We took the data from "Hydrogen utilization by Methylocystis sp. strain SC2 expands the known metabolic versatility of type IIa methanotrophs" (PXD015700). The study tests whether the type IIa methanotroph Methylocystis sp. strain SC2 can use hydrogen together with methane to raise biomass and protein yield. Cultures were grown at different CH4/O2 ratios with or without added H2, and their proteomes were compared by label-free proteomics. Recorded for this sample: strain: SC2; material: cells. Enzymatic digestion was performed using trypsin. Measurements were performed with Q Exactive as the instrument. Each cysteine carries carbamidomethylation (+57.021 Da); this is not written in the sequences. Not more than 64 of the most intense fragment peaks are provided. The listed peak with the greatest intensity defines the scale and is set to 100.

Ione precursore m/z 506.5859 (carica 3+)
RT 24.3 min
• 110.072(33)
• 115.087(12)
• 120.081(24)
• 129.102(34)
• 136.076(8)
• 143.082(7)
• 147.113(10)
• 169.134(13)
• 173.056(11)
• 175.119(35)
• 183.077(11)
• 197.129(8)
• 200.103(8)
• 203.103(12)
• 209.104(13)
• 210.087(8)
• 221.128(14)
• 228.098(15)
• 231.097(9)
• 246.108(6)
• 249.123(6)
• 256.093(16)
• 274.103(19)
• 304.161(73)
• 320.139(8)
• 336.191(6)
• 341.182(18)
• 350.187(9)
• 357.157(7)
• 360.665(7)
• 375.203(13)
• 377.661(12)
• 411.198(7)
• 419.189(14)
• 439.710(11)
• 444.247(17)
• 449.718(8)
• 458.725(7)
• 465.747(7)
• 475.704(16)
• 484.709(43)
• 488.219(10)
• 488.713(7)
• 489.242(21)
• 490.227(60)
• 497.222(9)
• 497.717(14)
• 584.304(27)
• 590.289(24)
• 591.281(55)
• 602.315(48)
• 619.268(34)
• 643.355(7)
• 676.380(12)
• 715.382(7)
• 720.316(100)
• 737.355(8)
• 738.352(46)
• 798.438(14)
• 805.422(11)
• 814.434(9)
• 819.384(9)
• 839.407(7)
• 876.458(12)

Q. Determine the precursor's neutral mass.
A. 1516.736 Da, which is the difference m/z − 1.00728 multiplied by 3.

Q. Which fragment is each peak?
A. 175.12: y1, 304.16: y2, 419.19: y3, 490.23: y4, 619.27: y5, 720.32: y6, 360.67: y6^2, 819.38: y7, 458.73: y8^2, 602.32: b6, 350.19: b7^2, 798.44: b8, 449.72: y8-H2O^2, 584.30: b6-H2O, 341.18: b7-H2O^2, 256.09: GDT-H2O internal, 274.10: GDT internal

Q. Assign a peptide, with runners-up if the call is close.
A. LKGDTSPVTEADER
Certainty: confident, 99%

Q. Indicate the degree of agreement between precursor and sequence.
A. The calculated m/z comes out at 506.5862, for an error of -0.7 ppm.